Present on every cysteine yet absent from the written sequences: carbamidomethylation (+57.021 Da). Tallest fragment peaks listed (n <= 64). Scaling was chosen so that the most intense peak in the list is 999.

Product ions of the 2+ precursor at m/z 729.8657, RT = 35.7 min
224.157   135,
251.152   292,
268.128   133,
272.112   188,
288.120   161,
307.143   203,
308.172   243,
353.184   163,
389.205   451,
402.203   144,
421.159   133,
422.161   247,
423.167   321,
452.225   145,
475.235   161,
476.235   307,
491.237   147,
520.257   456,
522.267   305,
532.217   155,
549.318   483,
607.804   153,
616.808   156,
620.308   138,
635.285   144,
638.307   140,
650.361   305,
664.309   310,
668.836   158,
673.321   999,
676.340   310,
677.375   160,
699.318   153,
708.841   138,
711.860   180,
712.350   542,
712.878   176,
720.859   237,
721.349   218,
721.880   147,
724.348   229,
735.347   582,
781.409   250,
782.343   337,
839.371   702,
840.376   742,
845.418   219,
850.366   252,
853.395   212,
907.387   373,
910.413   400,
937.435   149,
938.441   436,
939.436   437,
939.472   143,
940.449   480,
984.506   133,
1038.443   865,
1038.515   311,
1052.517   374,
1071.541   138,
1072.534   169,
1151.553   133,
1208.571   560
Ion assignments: y2 +CK at 307.143, y5 +GVG at 520.257, y6 +D at 635.285, y7 +F at 782.343, y8 +A at 853.395, y9 +G at 910.413, y11 +IQ at 1151.553, y12 +G at 1208.571, y13(2+) +H at 673.321, b2 +LH at 251.152, b3 +G at 308.172, b5 +IQ at 549.318, b7 +GA at 677.375, b9 +FD at 939.472, y13-18(2+) at 664.309, prec-18(2+) at 720.859, prec-17(2+) at 721.349
Match: LHGIQGAFDGVGCK
P(correct): 99%
Modifications: only the fixed ones
Elemental formula: C63H99N19O19S
Calculated monoisotopic mass: 1457.7085 Da
Error: +5.7 ppm
Backbone bonds with an ion: 9 of 13
Order not shown by the fragments: I4-Q5, G10-G12, C13-K14

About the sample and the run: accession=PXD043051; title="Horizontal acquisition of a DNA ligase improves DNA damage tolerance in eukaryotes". The sample material stems from Adineta vaga. The enzyme used for digestion was trypsin. Measured on timsTOF Pro.